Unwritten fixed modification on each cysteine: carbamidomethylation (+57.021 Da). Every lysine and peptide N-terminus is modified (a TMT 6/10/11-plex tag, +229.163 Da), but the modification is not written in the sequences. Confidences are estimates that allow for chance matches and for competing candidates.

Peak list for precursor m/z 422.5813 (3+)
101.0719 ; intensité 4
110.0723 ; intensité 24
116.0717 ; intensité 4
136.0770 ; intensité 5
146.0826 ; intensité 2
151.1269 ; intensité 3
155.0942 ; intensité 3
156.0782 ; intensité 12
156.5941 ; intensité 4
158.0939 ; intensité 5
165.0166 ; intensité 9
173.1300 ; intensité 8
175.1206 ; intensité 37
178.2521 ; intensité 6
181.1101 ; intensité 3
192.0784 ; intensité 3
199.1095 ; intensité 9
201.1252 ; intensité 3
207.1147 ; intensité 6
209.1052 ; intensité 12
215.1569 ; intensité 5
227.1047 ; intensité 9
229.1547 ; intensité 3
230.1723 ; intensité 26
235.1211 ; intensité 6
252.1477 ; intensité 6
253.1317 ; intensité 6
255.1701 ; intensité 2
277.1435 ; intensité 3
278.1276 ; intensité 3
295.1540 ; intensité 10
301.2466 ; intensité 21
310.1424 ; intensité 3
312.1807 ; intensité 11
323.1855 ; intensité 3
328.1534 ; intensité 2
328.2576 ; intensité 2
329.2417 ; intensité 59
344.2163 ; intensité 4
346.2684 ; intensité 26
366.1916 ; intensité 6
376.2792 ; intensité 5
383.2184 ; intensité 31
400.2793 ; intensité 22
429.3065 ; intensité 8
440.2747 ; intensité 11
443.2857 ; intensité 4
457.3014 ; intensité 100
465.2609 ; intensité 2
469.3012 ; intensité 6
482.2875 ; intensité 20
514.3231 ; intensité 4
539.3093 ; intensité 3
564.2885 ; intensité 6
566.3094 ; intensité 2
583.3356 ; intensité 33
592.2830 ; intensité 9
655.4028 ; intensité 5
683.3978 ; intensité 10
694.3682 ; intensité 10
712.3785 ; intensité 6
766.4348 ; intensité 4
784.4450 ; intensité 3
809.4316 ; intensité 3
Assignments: y1 at 175.1206; y2 at 312.1807; y2^2 at 156.5941; y3 at 383.2184; y4 at 482.2875; y5 at 583.3356; y6 at 712.3785; y7 at 809.4316; b1 at 329.2417; b2 at 457.3014; b4 at 683.3978; b5 at 784.4450; y1-NH3 at 158.0939; y2-NH3 at 295.1540; y3-NH3 at 366.1916; y4-NH3 at 465.2609; y5-NH3 at 566.3094; y6-H2O at 694.3682; b2-NH3 at 440.2747; b5-H2O at 766.4348; a1 at 301.2466; a2 at 429.3065; a4 at 655.4028; internal TV-CO at 173.1300; internal AH-CO at 181.1101; internal PE-CO at 199.1095; internal TV at 201.1252; internal AH at 209.1052; internal PE at 227.1047; internal PET-H2O at 310.1424; internal PET at 328.1534; Q immonium at 101.0719; H immonium at 110.0723; intact tag at 230.1723
Suggested sequence: VQPETVAHR - 0.99
Precursor error: +10.3 ppm
Backbone bonds with an ion: 8 of 8
Protein match: Putative regulatory protein Dhaf_3895 (Dhaf_3895, B8FSC3)
Protein positions: 68-76
Organism: Desulfitobacterium hafniense
Observed mass: 1264.722 Da
Order not fixed by the main ion series: none

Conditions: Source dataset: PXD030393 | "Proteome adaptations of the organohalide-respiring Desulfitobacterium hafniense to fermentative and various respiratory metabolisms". The sample derives from Desulfitobacterium hafniense DCB-2. The protease used was trypsin. How were the spectra acquired? On Orbitrap Fusion Lumos, using HCD.